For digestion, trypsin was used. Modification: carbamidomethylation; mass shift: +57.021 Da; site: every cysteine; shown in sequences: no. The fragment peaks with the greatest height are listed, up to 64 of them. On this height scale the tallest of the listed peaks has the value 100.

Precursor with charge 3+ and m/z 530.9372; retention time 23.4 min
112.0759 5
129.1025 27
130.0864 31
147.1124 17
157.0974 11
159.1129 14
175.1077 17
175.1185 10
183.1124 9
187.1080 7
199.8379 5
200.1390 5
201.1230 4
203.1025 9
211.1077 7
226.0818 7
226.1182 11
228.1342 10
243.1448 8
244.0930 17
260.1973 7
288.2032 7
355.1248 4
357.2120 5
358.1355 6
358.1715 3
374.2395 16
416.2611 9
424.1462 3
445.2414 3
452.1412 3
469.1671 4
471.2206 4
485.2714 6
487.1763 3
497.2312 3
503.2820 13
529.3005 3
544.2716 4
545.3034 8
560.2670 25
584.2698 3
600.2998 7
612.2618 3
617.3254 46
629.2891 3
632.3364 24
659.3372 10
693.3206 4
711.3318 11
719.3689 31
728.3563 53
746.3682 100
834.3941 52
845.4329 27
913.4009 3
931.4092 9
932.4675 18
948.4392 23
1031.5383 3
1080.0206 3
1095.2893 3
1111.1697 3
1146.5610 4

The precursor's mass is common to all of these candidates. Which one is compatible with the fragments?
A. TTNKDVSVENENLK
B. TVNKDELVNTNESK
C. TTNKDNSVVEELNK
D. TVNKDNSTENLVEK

Best fit: A

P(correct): 0.99
What each peak is:
ion	m/z
y1	147.1124
y2	260.1973
y3	374.2395
y4	503.2820
y5	617.3254
y8	932.4675
y9	1031.5383
y10	1146.5610
b2	203.1025
b4	445.2414
b5	560.2670
b6	659.3372
b7	746.3682
b8	845.4329
y1-H2O	129.1025
y1-NH3	130.0864
y3-NH3	357.2120
y4-H2O	485.2714
y5-NH3	600.2998
b7-H2O	728.3563
a2	175.1077
int(VS-CO)	159.1129
int(VS)	187.1080
int(NL-CO)	200.1390
int(EN-H2O)	226.0818
int(NL)	228.1342
int(NK)	243.1448
int(EN)	244.0930
int(NEN)	358.1355
int(NKD)	358.1715
int(NENL)	471.2206
int(ENEN)	487.1763